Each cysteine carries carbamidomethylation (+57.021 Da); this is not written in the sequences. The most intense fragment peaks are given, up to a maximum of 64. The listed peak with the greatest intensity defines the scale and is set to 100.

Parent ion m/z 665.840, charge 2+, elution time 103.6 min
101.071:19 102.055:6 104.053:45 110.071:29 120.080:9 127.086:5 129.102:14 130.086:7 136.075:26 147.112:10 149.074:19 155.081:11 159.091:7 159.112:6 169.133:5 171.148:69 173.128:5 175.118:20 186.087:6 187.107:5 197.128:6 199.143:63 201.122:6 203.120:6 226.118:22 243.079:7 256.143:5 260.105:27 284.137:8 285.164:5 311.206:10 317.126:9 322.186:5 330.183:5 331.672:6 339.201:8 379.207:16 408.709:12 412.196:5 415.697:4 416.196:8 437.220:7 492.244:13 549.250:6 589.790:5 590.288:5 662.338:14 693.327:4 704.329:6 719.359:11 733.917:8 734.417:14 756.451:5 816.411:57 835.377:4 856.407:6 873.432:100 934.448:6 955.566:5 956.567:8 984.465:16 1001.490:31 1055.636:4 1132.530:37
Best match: VVMQGPGPWGFR
Probability correct: 99%
Other possibilities: -
Elemental formula: C62H91N17O14S | Matched intensity: 68% | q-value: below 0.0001 | Protein match: PDZ and LIM domain 1 (elfin) (PDLIM1, A0A671XU00) | Organism: Sparus aurata | Precursor neutral mass: 1329.665 Da | Residues the ladder does not order: P8-W9
Identified fragments:
175.118 y1
322.186 y2
379.207 y3
662.338 y5
719.359 y6
816.411 y7
408.709 y7++
873.432 y8
437.220 y8++
1001.490 y9
1132.530 y10
199.143 b2
330.183 b3
856.407 y8-NH3
984.465 y9-NH3
934.448 b9-H2O
171.148 a2
127.086 int GP-CO
155.081 int GP
186.087 int QG
256.143 int PW-CO
260.105 int MQ
284.137 int PW
317.126 int MQG
416.196 int VMQG
101.071 Q immonium
104.053 M immonium
120.080 F immonium
159.091 W immonium

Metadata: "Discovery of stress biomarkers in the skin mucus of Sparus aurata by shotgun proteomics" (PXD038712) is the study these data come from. The sample originates from Sparus aurata. Sample details: material: skin mucus; treatment: hypoxia. The digesting enzyme was trypsin. The peptides were measured on Q Exactive.